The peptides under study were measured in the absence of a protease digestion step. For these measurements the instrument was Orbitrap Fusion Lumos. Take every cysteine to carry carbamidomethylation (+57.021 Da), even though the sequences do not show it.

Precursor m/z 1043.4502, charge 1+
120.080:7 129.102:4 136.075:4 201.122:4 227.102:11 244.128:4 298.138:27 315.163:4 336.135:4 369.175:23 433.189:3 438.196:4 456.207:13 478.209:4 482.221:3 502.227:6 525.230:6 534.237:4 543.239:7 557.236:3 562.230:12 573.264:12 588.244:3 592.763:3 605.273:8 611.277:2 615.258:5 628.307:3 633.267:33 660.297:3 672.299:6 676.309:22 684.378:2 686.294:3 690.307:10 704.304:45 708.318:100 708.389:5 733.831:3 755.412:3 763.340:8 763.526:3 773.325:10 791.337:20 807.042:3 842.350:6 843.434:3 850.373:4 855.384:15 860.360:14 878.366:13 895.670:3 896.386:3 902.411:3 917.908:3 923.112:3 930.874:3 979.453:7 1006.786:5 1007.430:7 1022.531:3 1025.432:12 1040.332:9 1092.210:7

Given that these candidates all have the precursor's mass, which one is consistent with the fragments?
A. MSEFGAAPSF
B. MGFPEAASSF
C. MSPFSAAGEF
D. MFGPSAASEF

(B)

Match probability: 99%
Interpreted peaks: immonium F at 120.080; int PE at 227.102; int PEA at 298.138; b(3) at 336.135; int PEAA at 369.175; b(4) at 433.189; int PEAAS at 456.207; y(5) at 482.221; a(5) at 534.237; int PEAASS at 543.239; b(5) at 562.230; a(6) at 605.273; b(6)-H2O at 615.258; b(6) at 633.267; a(7) at 676.309; b(7)-H2O at 686.294; y(7)-H2O at 690.307; b(7) at 704.304; y(7) at 708.318; a(8) at 763.340; b(8)-H2O at 773.325; b(8) at 791.337; a(9) at 850.373; y(8) at 855.384; b(9)-H2O at 860.360; b(9) at 878.366; precursor-H2O at 1025.432